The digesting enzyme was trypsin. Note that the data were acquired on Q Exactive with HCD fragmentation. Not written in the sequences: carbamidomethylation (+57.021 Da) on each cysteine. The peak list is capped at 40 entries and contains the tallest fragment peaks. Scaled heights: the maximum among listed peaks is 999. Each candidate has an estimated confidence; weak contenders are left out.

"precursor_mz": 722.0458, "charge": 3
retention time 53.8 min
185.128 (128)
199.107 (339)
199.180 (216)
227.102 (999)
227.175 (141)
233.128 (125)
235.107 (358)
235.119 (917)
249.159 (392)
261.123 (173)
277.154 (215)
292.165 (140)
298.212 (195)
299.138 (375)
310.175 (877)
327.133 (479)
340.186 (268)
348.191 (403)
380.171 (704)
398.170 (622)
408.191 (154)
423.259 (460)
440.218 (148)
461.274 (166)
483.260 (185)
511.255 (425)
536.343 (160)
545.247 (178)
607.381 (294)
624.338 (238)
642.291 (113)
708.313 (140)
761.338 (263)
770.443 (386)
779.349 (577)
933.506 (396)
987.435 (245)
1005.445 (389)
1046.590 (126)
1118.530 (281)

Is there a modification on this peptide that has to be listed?
None to report.

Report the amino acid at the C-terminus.
Lysine [K].

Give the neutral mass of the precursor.
2163.116 Da [(m/z − 1.00728) × 3].

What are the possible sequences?
HPYFYAPELLYYAIIYK [0.99]

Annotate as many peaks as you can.
310.175 → y2
423.259 → y3
536.343 → y4
607.381 → y5
770.443 → y6
933.506 → y7
1046.590 → y8
235.119 → b2
545.247 → b4
708.313 → b5
779.349 → b6
1005.445 → b8
1118.530 → b9
292.165 → y2-H2O
380.171 → b3-H2O
761.338 → b6-H2O
987.435 → b8-H2O
185.128 → int(AI)
199.107 → int(PE-CO)
199.180 → int(LL-CO)
227.102 → int(PE)
227.175 → int(LL)
233.128 → int(PY-CO)
235.107 → int(YA)
249.159 → int(LY-CO)
261.123 → int(PY)
277.154 → int(LY)
298.212 → int(AII)
299.138 → int(YY-CO)
327.133 → int(YY)
340.186 → int(PEL)
348.191 → int(YAI)
398.170 → int(YYA)
408.191 → int(PYF)
440.218 → int(LYY)
461.274 → int(YAII)
511.255 → int(LYYA)
642.291 → int(PYFYA)

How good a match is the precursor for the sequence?
Expected m/z 722.0433; deviation +3.4 ppm.

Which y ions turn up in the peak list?
y2, y3, y4, y5, y6, y7 and y8.

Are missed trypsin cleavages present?
The peptide contains none.

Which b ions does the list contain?
b2, b4, b5, b6, b8 and b9.